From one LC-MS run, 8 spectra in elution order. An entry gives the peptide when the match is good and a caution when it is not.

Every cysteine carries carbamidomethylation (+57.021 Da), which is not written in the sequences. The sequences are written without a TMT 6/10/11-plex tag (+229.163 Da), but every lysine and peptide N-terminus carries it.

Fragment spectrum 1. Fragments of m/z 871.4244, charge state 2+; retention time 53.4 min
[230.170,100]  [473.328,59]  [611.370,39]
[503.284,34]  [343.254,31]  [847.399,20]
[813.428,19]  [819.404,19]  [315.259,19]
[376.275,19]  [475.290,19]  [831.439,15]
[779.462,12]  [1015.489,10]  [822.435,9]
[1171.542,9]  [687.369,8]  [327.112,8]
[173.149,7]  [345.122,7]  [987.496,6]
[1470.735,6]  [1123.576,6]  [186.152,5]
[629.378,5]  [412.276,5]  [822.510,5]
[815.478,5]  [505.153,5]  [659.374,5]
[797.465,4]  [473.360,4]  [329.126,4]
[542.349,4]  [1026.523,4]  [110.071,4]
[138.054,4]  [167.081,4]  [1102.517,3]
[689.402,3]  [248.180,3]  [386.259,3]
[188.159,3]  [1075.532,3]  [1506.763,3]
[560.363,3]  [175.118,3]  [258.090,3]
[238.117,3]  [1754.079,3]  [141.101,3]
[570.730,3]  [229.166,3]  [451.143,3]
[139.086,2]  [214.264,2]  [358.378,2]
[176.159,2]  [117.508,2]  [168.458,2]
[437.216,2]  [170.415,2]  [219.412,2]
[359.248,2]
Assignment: LCPSCPASS(+79.97)PK [0.90]; or LCPSCPAS(+79.97)SPK [0.05]
These differ only in where the modification sits.
PTMs: phosphorylation on S9; Mass error: -0.2 ppm; Matched intensity: 67%; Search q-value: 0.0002; Species: Homo sapiens
Annotation (best match):
mz,ion
230.170,intact tag
258.090,internal CP
315.259,a1
327.112,internal CPS-H2O
329.126,internal CPA
343.254,b1
345.122,internal CPS
359.248,y1-NH3
376.275,y1
473.328,y2
475.290,a2
503.284,b2
505.153,internal CPSC
542.349,y3-H3PO4
629.378,y4-H3PO4
659.374,a4
687.369,b4
797.465,y6-H3PO4
819.404,a5
822.435,precursor-H3PO4++
847.399,b5
987.496,a7
1015.489,b7
1102.517,b8
1171.542,b9-H3PO4

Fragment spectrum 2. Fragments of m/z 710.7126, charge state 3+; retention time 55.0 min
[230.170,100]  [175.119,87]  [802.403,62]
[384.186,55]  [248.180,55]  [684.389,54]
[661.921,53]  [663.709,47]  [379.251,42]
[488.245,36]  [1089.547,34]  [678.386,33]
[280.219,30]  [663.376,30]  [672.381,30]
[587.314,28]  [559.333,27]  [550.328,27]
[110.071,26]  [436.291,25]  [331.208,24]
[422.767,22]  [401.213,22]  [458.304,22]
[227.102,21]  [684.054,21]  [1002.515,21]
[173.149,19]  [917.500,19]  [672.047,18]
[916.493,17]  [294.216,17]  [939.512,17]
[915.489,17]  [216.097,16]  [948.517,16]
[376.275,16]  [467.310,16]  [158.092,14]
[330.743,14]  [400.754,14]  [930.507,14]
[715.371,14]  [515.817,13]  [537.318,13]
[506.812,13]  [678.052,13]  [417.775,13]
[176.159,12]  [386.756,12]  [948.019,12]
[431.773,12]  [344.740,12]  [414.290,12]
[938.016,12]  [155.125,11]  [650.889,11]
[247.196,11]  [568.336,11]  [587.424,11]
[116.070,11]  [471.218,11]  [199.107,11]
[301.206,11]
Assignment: KTS(+79.97)SVSSISQVSPER [0.90]; or KTSS(+79.97)VSSISQVSPER [0.05]
These differ only in where the modification sits.
PTMs: phosphorylation on S3; Mass error: +1.2 ppm; Matched intensity: 45%; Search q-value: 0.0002; Species: Homo sapiens
Annotation (best match):
mz,ion
158.092,y1-NH3
175.119,y1
230.170,intact tag
294.216,b1++
344.740,b2++
379.251,b3-H3PO4++
384.186,y3-NH3
401.213,y3
422.767,b4-H3PO4++
471.218,y4-NH3
488.245,y4
515.817,b6-H3PO4++
559.333,b7-H3PO4++
587.314,y5
587.424,b1
678.052,precursor-H3PO4+++
715.371,y6
802.403,y7
915.489,y8
916.493,y8 isotope
917.500,y8 2nd isotope
1002.515,y9
1089.547,y10

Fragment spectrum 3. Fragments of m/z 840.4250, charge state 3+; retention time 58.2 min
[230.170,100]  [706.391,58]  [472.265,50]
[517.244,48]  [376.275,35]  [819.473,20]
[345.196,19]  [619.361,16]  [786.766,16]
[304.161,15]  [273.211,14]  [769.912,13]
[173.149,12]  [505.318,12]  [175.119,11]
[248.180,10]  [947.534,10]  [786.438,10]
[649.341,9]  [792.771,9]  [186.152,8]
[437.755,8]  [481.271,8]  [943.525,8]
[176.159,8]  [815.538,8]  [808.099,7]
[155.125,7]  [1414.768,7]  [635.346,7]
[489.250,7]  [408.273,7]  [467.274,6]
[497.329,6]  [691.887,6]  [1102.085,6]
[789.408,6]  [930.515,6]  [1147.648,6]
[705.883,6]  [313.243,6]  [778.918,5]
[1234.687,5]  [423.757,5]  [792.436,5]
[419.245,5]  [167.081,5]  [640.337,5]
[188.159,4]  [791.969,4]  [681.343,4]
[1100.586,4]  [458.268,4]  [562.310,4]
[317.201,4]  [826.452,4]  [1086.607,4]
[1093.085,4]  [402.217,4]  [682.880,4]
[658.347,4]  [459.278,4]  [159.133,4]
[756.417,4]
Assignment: DGDKS(+79.97)PM(+15.99)SSLQISNEK [0.98]
PTMs: phosphorylation on S5 and oxidation on M7; Mass error: -2.5 ppm; Matched intensity: 58%; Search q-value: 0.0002; Species: Homo sapiens
Annotation:
mz,ion
230.170,intact tag
317.201,a1
345.196,b1
376.275,y1
402.217,b2
437.755,b4++
472.265,b5-H3PO4++
489.250,a3
505.318,y2
517.244,b3
619.361,y3
681.343,b9-H3PO4++
706.391,y4
819.473,y5
930.515,y6-NH3
943.525,b5-H3PO4
947.534,y6
1147.648,y8
1234.687,y9
1414.768,y11-CH4SO

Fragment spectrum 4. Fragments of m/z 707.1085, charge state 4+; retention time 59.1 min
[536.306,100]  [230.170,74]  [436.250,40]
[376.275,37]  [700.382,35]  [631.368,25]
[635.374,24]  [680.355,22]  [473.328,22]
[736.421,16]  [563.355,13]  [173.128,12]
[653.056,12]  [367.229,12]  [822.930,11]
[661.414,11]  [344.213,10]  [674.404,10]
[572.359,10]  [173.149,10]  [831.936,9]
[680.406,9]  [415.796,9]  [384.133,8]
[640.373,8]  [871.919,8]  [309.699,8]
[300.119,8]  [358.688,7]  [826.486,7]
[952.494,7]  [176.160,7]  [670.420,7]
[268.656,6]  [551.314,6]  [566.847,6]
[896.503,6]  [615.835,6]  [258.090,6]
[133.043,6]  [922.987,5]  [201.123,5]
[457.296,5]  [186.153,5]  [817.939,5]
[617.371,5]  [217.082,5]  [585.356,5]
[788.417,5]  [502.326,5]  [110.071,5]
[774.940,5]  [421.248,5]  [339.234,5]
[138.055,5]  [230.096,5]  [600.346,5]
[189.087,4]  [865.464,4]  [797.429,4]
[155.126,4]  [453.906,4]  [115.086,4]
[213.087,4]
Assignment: HS(+79.97)PIKEEPCGSLSETVCK [0.99]
PTMs: phosphorylation on S2; Mass error: -2.1 ppm; Matched intensity: 63%; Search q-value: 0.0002; Species: Homo sapiens
Annotation:
mz,ion
110.071,H immonium
133.043,C(cam) immonium
173.128,internal SL-CO
189.087,internal SE-CO
201.123,internal SL
217.082,internal SE
230.096,internal PC-CO
230.170,intact tag
258.090,internal PC
268.656,y2++
339.234,a1
367.229,b1
376.275,y1
436.250,b2-H3PO4
453.906,b7+++
502.326,b5-H3PO4++
536.306,y2
551.314,b5++
566.847,b6-H3PO4++
615.835,b6++
631.368,b7-H3PO4++
635.374,y3
680.355,b7++
736.421,y4
788.417,b10-H3PO4++
826.486,internal PIKEE
831.936,b11-H3PO4++
865.464,y5
871.919,b11-H2O++
952.494,y6

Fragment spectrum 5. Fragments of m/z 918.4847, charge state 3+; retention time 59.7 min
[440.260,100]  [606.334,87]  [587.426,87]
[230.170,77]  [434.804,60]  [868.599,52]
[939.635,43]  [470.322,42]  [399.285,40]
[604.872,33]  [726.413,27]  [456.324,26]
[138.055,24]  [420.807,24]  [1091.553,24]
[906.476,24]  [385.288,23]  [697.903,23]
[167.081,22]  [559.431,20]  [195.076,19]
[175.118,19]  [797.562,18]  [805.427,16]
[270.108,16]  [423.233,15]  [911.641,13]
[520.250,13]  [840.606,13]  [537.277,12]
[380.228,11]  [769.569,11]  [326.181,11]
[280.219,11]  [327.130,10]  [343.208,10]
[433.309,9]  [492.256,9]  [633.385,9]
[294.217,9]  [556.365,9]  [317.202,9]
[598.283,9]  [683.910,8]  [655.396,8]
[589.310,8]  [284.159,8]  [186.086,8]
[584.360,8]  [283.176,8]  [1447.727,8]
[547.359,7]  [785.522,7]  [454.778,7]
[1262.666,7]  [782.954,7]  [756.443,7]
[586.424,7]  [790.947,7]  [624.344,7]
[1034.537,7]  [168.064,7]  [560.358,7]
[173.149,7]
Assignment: KPLAAPGDGEGLGQTAQPS(+79.97)PPAR [0.99]
PTMs: phosphorylation on S19; Mass error: +0.3 ppm; Matched intensity: 73%; Species: Homo sapiens
Annotation:
mz,ion
175.118,y1
186.086,internal GQ
230.170,intact tag
270.108,internal PGD
294.217,b1++
326.181,y3-NH3
327.130,internal PGDG
343.208,y3
399.285,b3++
423.233,y4-NH3
434.804,b4++
440.260,y4
470.322,b5++
547.359,b7++
559.431,a1
587.426,b1
604.872,b8++
606.334,y6-H3PO4
633.385,b9++
697.903,b10++
726.413,b11++
769.569,a3
782.954,b12++
797.562,b3
805.427,y8-H3PO4
840.606,a4
868.599,b4
906.476,y9-H3PO4
911.641,a5
939.635,b5
1034.537,y10-H3PO4
1091.553,y11-H3PO4
1447.727,y15-H3PO4

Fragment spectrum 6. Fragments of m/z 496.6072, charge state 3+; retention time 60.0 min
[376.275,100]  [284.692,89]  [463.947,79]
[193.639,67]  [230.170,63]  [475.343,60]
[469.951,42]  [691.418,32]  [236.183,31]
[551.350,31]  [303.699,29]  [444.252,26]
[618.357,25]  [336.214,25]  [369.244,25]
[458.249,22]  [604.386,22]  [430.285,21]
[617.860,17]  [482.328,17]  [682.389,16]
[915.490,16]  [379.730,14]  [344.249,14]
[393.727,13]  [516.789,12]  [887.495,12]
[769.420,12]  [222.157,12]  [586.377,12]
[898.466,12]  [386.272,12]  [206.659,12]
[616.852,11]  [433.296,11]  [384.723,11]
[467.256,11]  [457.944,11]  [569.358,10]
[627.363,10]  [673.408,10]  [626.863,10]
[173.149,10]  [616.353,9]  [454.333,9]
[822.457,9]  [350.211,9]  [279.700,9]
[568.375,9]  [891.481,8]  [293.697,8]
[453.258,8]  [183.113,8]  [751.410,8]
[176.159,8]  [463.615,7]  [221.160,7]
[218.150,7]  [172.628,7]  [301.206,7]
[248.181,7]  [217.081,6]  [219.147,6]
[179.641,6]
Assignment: RLS(+79.97)MSEVK [0.99]
PTMs: phosphorylation on S3; Mass error: +0.9 ppm; Matched intensity: 52%; Species: Homo sapiens
Annotation:
mz,ion
193.639,b1++
217.081,internal SE
230.170,intact tag
284.692,b3-H3PO4++
350.211,b4-H3PO4++
376.275,y1
386.272,b1
393.727,b5-H3PO4++
458.249,b6-H3PO4++
463.947,precursor-H3PO4+++
475.343,y2
482.328,b2-NH3
568.375,b3-H3PO4
586.377,y3-H2O
604.386,y3
673.408,y4-H2O
691.418,y4
822.457,y5
891.481,y6-H3PO4
915.490,b6-H3PO4

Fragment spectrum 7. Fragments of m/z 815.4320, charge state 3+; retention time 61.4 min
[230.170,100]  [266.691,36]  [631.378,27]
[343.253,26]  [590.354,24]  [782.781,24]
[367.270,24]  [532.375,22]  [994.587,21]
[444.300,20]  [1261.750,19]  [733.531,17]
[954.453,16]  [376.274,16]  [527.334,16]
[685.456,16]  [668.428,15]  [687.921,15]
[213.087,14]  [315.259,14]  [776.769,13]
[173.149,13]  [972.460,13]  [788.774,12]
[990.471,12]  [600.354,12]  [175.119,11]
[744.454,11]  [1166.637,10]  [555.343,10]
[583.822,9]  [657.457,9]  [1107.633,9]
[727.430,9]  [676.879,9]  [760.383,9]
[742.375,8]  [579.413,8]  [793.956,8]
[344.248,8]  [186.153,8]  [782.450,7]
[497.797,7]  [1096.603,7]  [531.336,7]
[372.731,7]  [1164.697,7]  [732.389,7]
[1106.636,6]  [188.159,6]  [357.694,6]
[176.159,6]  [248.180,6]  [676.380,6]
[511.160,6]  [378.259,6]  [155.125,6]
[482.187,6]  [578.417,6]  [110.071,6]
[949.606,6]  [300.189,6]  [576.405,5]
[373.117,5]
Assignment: LTSS(+79.97)CPDLPSQTDKK [0.90]; or LTS(+79.97)SCPDLPSQTDKK [0.05]
These differ only in where the modification sits.
PTMs: phosphorylation on S4; Mass error: +4.2 ppm; Matched intensity: 41%; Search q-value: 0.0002; Species: Homo sapiens
Annotation (best match):
mz,ion
230.170,intact tag
315.259,a1
343.253,b1
367.270,y2++
373.117,internal CPD
376.274,y1
444.300,b2
531.336,b3
600.354,b4-H3PO4
631.378,y7++
687.921,y8++
733.531,y2
760.383,b5-H3PO4
793.956,y10++
949.606,y4
972.460,b7-H3PO4
1164.697,y6
1261.750,y7

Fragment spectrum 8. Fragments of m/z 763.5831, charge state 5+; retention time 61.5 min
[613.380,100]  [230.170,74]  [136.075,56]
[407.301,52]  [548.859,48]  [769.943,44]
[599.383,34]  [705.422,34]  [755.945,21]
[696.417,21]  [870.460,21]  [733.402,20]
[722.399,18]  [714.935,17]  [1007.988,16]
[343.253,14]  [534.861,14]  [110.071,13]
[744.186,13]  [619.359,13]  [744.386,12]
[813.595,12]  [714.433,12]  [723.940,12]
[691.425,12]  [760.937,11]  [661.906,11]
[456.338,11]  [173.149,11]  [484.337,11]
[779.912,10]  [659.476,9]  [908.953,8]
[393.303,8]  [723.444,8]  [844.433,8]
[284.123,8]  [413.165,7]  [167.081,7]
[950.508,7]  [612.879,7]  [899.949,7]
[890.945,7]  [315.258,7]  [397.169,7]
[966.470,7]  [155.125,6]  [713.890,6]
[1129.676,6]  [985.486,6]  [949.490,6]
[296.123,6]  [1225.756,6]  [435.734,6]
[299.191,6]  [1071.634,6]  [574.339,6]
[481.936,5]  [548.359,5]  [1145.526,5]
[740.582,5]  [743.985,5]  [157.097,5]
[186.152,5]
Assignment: LLKPGEEPSEYT(+79.97)DEEDTKDHNKQD [0.75]; or LLKPGEEPS(+79.97)EYTDEEDTKDHNKQD [0.10]; or LLKPGEEPSEY(+79.97)TDEEDTKDHNKQD [0.10]
These differ only in where the modification sits.
Species: Homo sapiens
Annotation (best match):
mz,ion
110.071,H immonium
136.075,Y immonium
230.170,intact tag
284.123,internal PGE
315.258,a1
343.253,b1
407.301,b3++
413.165,internal PGEE
435.734,y5++
456.338,b2
481.936,y8+++
484.337,b5++
548.859,b6++
574.339,internal DTK
613.380,b7++
619.359,y3
661.906,b8++
696.417,b9-H2O++
705.422,b9++
713.890,y8-NH3++
722.399,y8++
733.402,y4
743.985,precursor-H3PO4^5
744.186,precursor-H3PO4^5 isotope
744.386,precursor-H3PO4^5 2nd isotope
760.937,b10-H2O++
769.943,b10++
779.912,y9++
813.595,b3
844.433,y10++
870.460,y5
899.949,y11-H2O++
908.953,y11++
950.508,b13-H3PO4++
966.470,y12++
985.486,y6
1007.988,y13-H3PO4++
1225.756,b7

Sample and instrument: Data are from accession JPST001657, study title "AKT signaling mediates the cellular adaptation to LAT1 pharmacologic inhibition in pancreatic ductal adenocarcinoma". The sample is from Homo sapiens. Cleavage enzyme: trypsin. Measured on Q Exactive.